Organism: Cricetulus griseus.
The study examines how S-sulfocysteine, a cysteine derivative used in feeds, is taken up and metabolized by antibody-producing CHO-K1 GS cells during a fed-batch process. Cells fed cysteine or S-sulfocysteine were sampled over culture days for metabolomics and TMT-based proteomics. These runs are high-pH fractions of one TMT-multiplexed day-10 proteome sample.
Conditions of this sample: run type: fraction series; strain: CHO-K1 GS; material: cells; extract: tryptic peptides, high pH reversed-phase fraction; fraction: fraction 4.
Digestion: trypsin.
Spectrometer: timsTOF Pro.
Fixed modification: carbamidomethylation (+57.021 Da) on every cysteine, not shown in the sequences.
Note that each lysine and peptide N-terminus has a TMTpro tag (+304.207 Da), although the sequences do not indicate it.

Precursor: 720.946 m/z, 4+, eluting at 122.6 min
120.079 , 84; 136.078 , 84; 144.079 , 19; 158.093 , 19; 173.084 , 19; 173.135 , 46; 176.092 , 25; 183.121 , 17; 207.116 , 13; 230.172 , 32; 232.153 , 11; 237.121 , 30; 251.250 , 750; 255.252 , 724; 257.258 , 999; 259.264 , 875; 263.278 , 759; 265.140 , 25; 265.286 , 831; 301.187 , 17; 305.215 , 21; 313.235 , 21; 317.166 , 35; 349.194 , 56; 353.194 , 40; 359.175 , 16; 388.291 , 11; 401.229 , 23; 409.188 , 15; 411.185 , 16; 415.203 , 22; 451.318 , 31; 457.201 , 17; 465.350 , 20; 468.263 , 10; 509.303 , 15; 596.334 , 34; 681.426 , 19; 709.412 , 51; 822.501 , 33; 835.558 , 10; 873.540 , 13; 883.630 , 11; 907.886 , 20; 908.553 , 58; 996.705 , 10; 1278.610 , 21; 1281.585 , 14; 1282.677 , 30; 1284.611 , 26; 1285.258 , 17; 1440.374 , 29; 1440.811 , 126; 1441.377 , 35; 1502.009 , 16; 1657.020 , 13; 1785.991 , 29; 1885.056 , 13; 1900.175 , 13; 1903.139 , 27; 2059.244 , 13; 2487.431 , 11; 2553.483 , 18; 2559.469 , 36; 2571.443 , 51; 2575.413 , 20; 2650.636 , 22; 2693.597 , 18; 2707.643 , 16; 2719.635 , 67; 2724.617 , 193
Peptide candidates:
* GFSLLSAEDKEVLKK (0.90)
Modified residues: only the fixed ones
Calculated monoisotopic mass: 2879.7478 Da
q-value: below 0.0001
Neutral mass: 2879.755 Da
Residues whose order the peaks leave open: G1-F2, S6-E11
Marked peaks: imm(F) (120.079), cleaved tag (305.215), y_1 (451.318), b_2 (509.303), b_3 (596.334), a_4 (681.426), b_4 (709.412), b_5 (822.501), y_2 (883.630), y_3 (996.705), b_11 (1785.991), b_12 (1885.056), y_10 (2059.244)